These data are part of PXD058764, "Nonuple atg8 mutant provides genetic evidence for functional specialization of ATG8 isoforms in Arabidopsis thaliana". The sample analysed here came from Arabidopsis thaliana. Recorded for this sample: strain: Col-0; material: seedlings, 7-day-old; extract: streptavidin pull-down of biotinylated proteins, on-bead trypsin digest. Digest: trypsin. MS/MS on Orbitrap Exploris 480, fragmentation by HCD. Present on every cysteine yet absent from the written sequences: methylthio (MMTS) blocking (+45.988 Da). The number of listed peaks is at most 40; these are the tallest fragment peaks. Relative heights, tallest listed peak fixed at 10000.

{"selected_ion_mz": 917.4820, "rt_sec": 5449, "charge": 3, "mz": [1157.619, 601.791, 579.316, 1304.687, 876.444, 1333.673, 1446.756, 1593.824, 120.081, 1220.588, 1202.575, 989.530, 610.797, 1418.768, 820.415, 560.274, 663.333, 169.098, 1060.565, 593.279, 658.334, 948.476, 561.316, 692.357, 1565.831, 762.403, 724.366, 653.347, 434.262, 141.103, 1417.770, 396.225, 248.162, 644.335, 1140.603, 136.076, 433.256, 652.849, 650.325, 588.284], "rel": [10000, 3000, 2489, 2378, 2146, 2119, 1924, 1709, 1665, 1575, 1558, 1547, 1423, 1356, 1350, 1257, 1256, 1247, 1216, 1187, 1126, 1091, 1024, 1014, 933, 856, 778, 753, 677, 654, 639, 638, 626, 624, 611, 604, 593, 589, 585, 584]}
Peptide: RLYQMQQNGTLLFPAINVNDSVTK
Posterior probability: 0.99
Modified residues: none
Formula: C121H196N34O37S
Monoisotopic mass: 2749.4221 Da
Precursor error: +0.7 ppm
Bonds covered: 17 of 23
Residues whose order the peaks leave open: R1-Y3, N8-G9, N19-D20, S21-V22, T23-K24
Fragment annotation:
ion	m/z
immonium F	120.081
immonium Y	136.076
internal-PA-CO	141.103
internal-PA	169.098
y(2)	248.162
internal-PAIN	396.225
b(3)	433.256
y(4)	434.262
b(9)²⁺	560.274
b(4)	561.316
y(11)²⁺	579.316
b(10)-H2O²⁺	601.791
b(10)²⁺	610.797
y(12)-NH3²⁺	644.335
y(12)²⁺	652.849
y(12)²⁺+i	653.347
b(11)-H2O²⁺	658.334
y(6)	663.333
b(5)	692.357
y(7)	762.403
b(6)	820.415
y(8)	876.444
b(7)	948.476
y(9)	989.530
y(10)	1060.565
y(11)-NH3	1140.603
y(11)	1157.619
b(10)-H2O	1202.575
b(10)	1220.588
y(12)	1304.687
b(11)	1333.673
y(13)	1417.770
a(12)	1418.768
b(12)	1446.756
a(13)	1565.831
b(13)	1593.824